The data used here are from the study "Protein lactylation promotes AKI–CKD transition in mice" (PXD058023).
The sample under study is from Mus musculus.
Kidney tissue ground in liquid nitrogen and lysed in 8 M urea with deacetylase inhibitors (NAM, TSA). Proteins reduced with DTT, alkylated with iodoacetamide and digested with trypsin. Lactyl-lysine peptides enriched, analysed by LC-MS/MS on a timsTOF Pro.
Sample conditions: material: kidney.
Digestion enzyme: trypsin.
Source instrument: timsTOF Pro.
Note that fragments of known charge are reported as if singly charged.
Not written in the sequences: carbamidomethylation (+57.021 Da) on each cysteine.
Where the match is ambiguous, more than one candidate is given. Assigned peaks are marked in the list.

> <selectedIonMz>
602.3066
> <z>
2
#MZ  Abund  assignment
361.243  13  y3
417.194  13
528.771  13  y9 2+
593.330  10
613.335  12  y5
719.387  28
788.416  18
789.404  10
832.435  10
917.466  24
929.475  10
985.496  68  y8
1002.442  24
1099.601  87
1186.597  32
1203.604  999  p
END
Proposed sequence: FAGDK[+72.0211]DHLTK
Certainty: very low
Precursor neutral mass: 1202.599 Da